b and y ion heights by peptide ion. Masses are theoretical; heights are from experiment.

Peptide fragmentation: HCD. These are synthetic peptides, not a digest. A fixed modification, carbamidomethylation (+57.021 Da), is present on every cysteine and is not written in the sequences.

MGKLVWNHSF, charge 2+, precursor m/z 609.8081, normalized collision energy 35
166.086 19.1 y1;
189.069 10.9 b2;
253.118 26.5 y2;
317.164 47.7 b3;
390.177 74.2 y3;
415.223 2.4 b7^2+;
430.248 100.0 b4;
483.753 6.7 b8^2+;
504.220 35.1 y4;
515.777 5.1 y8^2+;
527.269 7.3 b9^2+;
529.317 28.1 b5;
544.288 5.2 y9^2+;
690.299 39.4 y5;
715.396 8.1 b6;
789.368 36.6 y6;
829.439 12.7 b7;
902.452 25.1 y7;
966.498 2.1 b8;
1087.568 7.0 y9

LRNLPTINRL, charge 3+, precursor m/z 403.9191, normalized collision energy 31
249.163 3.5 b4^2+;
270.192 15.8 b2;
357.219 6.3 y6^2+;
384.235 100.0 b3;
402.246 66.4 y3;
497.319 64.6 b4;
515.330 43.7 y4;
539.828 5.7 b9^2+;
616.378 45.3 y5;
695.420 35.7 b6;
713.430 18.2 y6

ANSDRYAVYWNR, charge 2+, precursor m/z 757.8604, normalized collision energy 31
175.119 49.6 y1;
186.087 15.1 b2;
273.119 1.9 b3;
289.162 12.7 y2;
388.146 2.7 b4;
439.212 1.6 b8^2+;
475.241 17.0 y3;
544.247 14.8 b5;
564.291 100.0 y8^2+;
613.783 3.0 b10^2+;
621.804 5.0 y9^2+;
638.305 39.5 y4;
665.320 8.8 y10^2+;
707.311 4.6 b6;
722.342 4.5 y11^2+;
737.373 29.9 y5;
778.348 10.2 b7;
808.410 31.5 y6;
877.416 36.6 b8;
971.473 34.1 y7;
1040.480 36.1 b9;
1226.559 16.2 b10;
1340.602 19.8 b11

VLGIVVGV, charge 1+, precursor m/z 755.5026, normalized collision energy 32
118.086 0.6 y1;
175.108 4.9 y2;
213.160 23.3 b2;
270.181 100.0 b3;
274.176 9.1 y3;
373.245 8.3 y4;
383.265 96.1 b4;
482.334 59.6 b5;
581.402 8.7 b6;
638.424 3.5 b7;
656.434 0.5 y7

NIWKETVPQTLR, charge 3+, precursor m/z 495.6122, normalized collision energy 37
175.119 24.7 y1;
228.134 12.1 b2;
288.203 4.9 y2;
307.685 30.3 y5^2+;
389.251 23.7 y3;
414.214 5.3 b3;
517.309 34.6 y4;
542.309 1.2 b4;
614.362 100.0 y5;
671.351 5.8 b5;
713.430 2.0 y6;
772.399 9.2 b6;
814.478 7.0 y7;
943.521 12.5 y8;
1071.616 1.2 y9

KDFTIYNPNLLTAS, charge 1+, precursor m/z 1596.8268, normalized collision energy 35
244.129 34.0 b2;
391.198 35.5 b3;
492.245 32.4 b4;
605.329 70.5 b5;
715.398 67.4 y7;
768.393 92.5 b6;
882.436 100.0 b7;
979.488 13.6 b8;
1093.531 19.7 b9;
1206.615 31.1 b10;
1206.636 31.1 y11;
1319.699 21.0 b11;
1420.747 6.6 b12;
1491.784 4.7 b13

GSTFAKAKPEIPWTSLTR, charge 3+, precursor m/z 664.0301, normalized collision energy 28
145.061 1.0 b2;
175.119 1.7 y1;
246.108 1.1 b3;
276.167 0.4 y2;
382.208 0.3 y6^2+;
389.251 0.5 y3;
393.177 1.1 b4;
430.735 38.0 y7^2+;
444.751 0.6 b9^2+;
464.214 2.1 b5;
476.283 4.1 y4;
487.277 2.4 y8^2+;
509.272 1.6 b10^2+;
565.814 6.9 b11^2+;
577.330 13.4 y5;
592.309 0.9 b6;
600.325 4.7 y10^2+;
614.340 1.9 b12^2+;
663.346 3.9 b7;
664.372 100.0 y11^2+;
699.891 1.8 y12^2+;
707.380 1.3 b13^2+;
757.904 0.6 b14^2+;
763.410 10.1 y6;
763.938 3.9 y13^2+;
791.441 2.9 b8;
799.457 5.4 y14^2+;
860.462 49.4 y7;
872.991 3.3 y15^2+;
888.494 0.4 b9;
923.515 0.9 y16^2+;
973.547 2.0 y8;
1017.536 1.9 b10;
1102.589 1.4 y9;
1130.620 11.6 b11;
1199.642 3.0 y10

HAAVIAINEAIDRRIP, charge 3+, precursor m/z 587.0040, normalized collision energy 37
116.071 7.7 y1;
209.103 90.8 b2;
229.155 1.6 y2;
271.182 26.0 y4^2+;
280.140 18.4 b3;
282.169 0.9 b6^2+;
328.696 0.6 y5^2+;
379.209 13.2 b4;
385.256 6.5 y3;
420.756 15.9 y7^2+;
460.253 0.5 b9^2+;
485.277 1.8 y8^2+;
492.293 6.3 b5;
541.357 33.0 y4;
542.299 1.8 y9^2+;
563.330 10.7 b6;
598.841 5.5 y10^2+;
634.359 18.7 y11^2+;
656.384 0.6 y5;
676.414 3.1 b7;
690.902 30.2 y12^2+;
740.436 27.3 y13^2+;
775.954 100.0 y14^2+;
790.457 1.6 b8;
811.473 84.7 y15^2+;
840.505 2.1 y7;
969.548 0.9 y8;
1083.591 1.5 y9;
1196.675 0.9 y10;
1218.648 0.7 b12;
1267.712 2.1 y11

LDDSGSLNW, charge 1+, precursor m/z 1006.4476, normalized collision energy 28
205.097 12.7 y1;
229.118 12.8 b2;
319.140 58.6 y2;
344.145 22.6 b3;
431.177 16.6 b4;
432.224 17.2 y3;
488.199 26.9 b5;
519.256 10.6 y4;
575.231 100.0 b6;
576.278 6.7 y5;
663.310 6.1 y6;
688.315 75.3 b7;
802.358 76.5 b8

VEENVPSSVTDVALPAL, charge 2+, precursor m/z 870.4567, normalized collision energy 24
132.102 1.5 y1;
203.139 1.9 y2;
229.118 2.2 b2;
300.192 100.0 y3;
358.161 1.0 b3;
413.276 8.6 y4;
472.204 5.6 b4;
571.272 19.2 b5;
799.456 2.1 y8;
941.457 4.2 b9;
1042.505 1.4 b10;
1157.532 2.0 b11;
1169.641 14.0 y12;
1256.600 3.7 b12;
1327.638 7.5 b13;
1440.722 21.5 b14